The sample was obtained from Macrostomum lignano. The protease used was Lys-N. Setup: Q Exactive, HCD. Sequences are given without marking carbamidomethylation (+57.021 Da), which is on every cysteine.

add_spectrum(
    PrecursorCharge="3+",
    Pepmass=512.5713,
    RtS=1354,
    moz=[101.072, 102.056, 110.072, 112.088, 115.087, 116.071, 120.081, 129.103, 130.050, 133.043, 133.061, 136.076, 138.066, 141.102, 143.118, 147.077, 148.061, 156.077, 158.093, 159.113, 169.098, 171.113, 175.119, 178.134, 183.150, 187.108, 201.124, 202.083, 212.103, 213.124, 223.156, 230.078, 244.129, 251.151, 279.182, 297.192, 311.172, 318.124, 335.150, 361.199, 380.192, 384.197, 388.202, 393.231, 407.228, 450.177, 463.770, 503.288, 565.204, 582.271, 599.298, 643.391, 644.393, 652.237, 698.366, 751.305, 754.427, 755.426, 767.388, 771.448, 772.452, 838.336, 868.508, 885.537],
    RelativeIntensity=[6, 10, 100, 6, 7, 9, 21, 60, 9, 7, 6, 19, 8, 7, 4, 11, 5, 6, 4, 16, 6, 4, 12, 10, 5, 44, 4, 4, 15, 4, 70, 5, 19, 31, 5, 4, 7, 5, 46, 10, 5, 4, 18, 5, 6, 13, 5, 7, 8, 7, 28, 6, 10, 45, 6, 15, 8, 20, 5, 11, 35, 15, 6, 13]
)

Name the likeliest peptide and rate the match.
KCVPNVSVSDDCR (near certain, 99%)

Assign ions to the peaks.
y1+ = 175.119 | y2+ = 335.150 | y3+ = 450.177 | y4+ = 565.204 | y5+ = 652.237 | y6+ = 751.305 | y7+ = 838.336 | b3+ = 388.202 | b5+ = 599.298 | b6+ = 698.366 | y1-NH3+ = 158.093 | y2-NH3+ = 318.124 | b5-NH3+ = 582.271 | b7-H2O+ = 767.388 | b7-H2O++ = 384.197 | int(VPN) = 311.172 | imm R-NH3 = 112.088 | imm C(cam) = 133.043

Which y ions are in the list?
y1, y2, y3, y4, y5, y6 and y7.

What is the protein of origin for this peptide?
VWFA domain-containing protein (A0A1I8FZQ7), residues 379 to 391; number of other genes with the same peptide: 6.

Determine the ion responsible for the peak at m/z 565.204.
That peak, m/z 565.204, is y4+: the last 4 residues (DDCR), charge 1+.